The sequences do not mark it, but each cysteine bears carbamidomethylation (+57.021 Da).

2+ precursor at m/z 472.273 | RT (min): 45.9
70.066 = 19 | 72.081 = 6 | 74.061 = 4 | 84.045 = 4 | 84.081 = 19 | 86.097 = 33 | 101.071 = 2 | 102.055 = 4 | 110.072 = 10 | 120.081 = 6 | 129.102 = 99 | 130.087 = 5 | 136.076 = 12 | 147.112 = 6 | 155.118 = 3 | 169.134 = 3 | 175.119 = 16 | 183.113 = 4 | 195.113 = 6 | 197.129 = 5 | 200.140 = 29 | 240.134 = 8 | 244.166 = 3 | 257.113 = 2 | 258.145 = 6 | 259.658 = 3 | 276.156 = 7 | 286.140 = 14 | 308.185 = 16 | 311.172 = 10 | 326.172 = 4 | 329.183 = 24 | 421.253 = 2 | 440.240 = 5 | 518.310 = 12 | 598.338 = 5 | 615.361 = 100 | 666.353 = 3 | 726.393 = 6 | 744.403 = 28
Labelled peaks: 175.119 is y1; 421.253 is y3; 518.310 is y4; 259.658 is y4(2+); 615.361 is y5; 308.185 is y5(2+); 744.403 is y6; 200.140 is b2; 329.183 is b3; 598.338 is y5-NH3; 726.393 is y6-H2O; 183.113 is b2-NH3; 311.172 is b3-H2O; 195.113 is int. PP; 240.134 is int. KE-H2O; 258.145 is int. KE; 70.066 is immonium P; 72.081 is immonium V; 84.045 is immonium E-H2O; 84.081 is immonium K-NH3; 102.055 is immonium E; 120.081 is immonium F
Potential peptides:
  AKEPPFVR [98%]
Modifications: none
Molecular formula: C44H70N12O11
Explained intensity: 60%
Cleavages seen: 5 of 7
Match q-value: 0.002
Protein: Zinc finger CCCH domain-containing protein 4 (ZC3H4, Q9UPT8)
Protein positions: 1185-1192
Organism: Homo sapiens

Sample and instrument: The sample was sourced from Homo sapiens. Digestion protease: trypsin. Instrument = Q Exactive HF; fragmentation = HCD.